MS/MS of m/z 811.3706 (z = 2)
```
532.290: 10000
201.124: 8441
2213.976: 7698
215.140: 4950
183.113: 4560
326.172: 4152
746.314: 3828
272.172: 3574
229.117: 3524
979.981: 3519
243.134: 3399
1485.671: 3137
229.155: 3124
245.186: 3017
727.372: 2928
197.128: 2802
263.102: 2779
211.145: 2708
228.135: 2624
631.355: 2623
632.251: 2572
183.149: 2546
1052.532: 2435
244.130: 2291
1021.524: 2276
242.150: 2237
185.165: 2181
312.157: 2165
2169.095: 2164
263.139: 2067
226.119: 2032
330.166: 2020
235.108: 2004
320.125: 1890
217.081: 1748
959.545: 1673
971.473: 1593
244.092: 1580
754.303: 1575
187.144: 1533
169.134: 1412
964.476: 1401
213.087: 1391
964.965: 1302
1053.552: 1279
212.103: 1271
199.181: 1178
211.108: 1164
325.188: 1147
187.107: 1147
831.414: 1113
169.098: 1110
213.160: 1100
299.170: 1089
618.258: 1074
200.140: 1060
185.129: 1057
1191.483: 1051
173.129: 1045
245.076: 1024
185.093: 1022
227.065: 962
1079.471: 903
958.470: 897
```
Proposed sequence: TDIC[Carbamidomethyl]QGALGDC[Carbamidomethyl]WLL (probable, 90%)
Modified residues: carbamidomethylation on C4 and carbamidomethylation on C11
Formula: C69H108N18O23S2
Theoretical neutral mass: 1620.7276 Da
Intensity explained: 10%
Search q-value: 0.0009
Observed mass: 1620.727 Da
Specificity: one end was not made by the enzyme
Assignments:
  217.081 b2
  245.186 y2
  312.157 b3-H2O
  330.166 b3
  618.258 b5
  746.314 b7
  1191.483 b11

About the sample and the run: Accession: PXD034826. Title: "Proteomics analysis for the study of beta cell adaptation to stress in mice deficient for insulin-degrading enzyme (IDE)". Species of origin: Mus musculus. Protease for the digest: trypsin. The experiment used timsTOF as its mass spectrometer. Peaks come from MaxQuant's processed lists, in which most multiply charged fragments are given as 1+.